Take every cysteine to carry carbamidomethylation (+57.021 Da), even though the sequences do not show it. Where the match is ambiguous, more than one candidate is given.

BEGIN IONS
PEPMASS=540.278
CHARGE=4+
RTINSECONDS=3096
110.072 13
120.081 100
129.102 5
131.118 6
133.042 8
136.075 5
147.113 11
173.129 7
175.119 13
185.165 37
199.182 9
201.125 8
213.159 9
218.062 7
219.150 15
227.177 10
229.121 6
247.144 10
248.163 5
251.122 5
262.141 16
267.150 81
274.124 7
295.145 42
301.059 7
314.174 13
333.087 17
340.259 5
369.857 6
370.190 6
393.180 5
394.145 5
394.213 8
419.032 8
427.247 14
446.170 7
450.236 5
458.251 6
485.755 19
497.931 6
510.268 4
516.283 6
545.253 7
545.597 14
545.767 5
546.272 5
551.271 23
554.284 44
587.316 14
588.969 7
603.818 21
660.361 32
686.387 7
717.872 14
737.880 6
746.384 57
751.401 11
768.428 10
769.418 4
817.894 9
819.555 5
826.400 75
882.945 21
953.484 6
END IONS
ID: FFVLCGDLVHAMPGRPWR [99%]
PTMs: only the fixed ones; Molecular formula: C100H148N28O22S2; Theoretical neutral mass: 2157.0764 Da; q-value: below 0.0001; Precursor neutral mass: 2157.083 Da
Peak assignments:
mz,ion
175.119,y1
458.251,y3
768.428,y6
450.236,y7^2+
485.755,y8^2+
554.284,y9^2+
369.857,y9^3+
603.818,y10^2+
660.361,y11^2+
717.872,y12^2+
746.384,y13^2+
497.931,y13^3+
826.400,y14^2+
551.271,y14^3+
882.945,y15^2+
588.969,y15^3+
295.145,b2
394.213,b3
751.401,y6-NH3
953.484,y8-NH3
545.767,y9-NH3^2+
737.880,y13-NH3^2+
817.894,y14-NH3^2+
267.150,a2
185.165,VL-CO internal
213.159,VL internal
219.150,FV-CO internal
247.144,FV internal
274.124,LC internal
333.087,CGD internal
446.170,LCGD internal
110.072,imm(H)
120.081,imm(F)
133.042,imm(C(cam))
370.190,y9^3+ M+1
546.272,y9-NH3^2+ M+1

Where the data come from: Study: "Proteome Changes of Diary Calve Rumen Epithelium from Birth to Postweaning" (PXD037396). This one is from Bos taurus. Conditions of this sample: strain: Holstein; material: rumen epithelium. The protease here was trypsin. The instrument was Q Exactive HF, and the fragmentation method was HCD.